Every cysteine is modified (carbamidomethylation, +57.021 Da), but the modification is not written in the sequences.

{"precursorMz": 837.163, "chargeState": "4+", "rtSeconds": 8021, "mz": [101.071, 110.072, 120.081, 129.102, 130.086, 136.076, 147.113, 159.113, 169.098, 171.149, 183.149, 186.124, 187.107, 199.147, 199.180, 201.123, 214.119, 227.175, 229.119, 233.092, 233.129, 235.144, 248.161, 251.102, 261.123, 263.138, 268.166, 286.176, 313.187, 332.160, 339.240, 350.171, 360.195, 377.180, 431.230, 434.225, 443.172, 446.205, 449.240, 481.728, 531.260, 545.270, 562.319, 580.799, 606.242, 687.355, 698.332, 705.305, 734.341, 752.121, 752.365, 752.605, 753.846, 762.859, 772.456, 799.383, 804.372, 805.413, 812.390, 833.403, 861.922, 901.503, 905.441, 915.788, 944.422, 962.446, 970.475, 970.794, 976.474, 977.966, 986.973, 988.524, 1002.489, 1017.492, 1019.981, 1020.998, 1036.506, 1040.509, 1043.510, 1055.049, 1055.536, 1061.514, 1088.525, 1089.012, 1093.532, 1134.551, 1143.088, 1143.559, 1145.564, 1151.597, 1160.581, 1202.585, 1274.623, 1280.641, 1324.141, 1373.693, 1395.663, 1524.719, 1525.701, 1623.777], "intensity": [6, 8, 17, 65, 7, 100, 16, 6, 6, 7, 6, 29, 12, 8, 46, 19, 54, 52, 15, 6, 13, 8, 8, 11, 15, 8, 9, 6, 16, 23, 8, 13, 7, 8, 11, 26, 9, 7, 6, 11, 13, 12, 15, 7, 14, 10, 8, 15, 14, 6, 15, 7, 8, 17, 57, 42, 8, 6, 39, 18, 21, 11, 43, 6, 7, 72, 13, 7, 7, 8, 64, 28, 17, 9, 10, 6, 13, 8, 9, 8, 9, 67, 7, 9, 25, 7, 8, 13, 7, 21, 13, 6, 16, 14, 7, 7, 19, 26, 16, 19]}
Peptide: DLKPETDYVVNVYSVVEDEYSEPLKGTEK [firm, 99%]
Modifications: none | Formula: C149H229N33O54 | Calculated monoisotopic mass: 3344.6188 Da | Explained intensity: 73% | Protein: Collagen alpha-1(XII) chain (Col12a1, Q60847) | Protein positions: 1443-1471 | Taxon: Mus musculus | Residues the ladder does not order: D1-L2, K3-D7, P23-L24, G26-E28
Assignments: 147.113 y1 | 434.225 y4 | 562.319 y5 | 772.456 y7 | 901.503 y8 | 988.524 y9 | 1151.597 y10 | 1280.641 y11 | 1395.663 y12 | 698.332 y12²⁺ | 1524.719 y13 | 762.859 y13²⁺ | 905.441 y16²⁺ | 986.973 y17²⁺ | 1036.506 y18²⁺ | 1093.532 y19²⁺ | 229.119 b2 | 799.383 b7 | 962.446 b8 | 481.728 b8²⁺ | 1061.514 b9 | 531.260 b9²⁺ | 1160.581 b10 | 580.799 b10²⁺ | 1274.623 b11 | 1373.693 b12 | 687.355 b12²⁺ | 1623.777 b14 | 812.390 b14²⁺ | 861.922 b15²⁺ | 129.102 y1-H2O | 130.086 y1-NH3 | 753.846 y13-H2O²⁺ | 977.966 y17-H2O²⁺ | 1043.510 b9-H2O | 1143.559 b10-NH3 | 1089.012 b19-H2O²⁺ | 201.123 a2 | 159.113 internal SV-CO | 169.098 internal SV-H2O | 186.124 internal KG | 187.107 internal SV | 214.119 internal VN | 233.092 internal YS-H2O | 235.144 internal YV-CO | 251.102 internal YS | 263.138 internal YV | 268.166 internal SVV-H2O | 286.176 internal SVV | 313.187 internal VVN | 332.160 internal VYS-H2O | 339.240 internal LKP | 350.171 internal VYS | 377.180 internal NVY | 449.240 internal VYSV | 606.242 internal PETDY | 705.305 internal PETDYV | 136.076 immonium Y

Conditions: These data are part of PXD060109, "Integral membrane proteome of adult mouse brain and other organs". Species: Mus musculus. Recorded for this sample: genotype: wild type; material: bladder; extract: integral membrane fraction (carbonate-extracted); time: adult. Digestion enzyme: trypsin.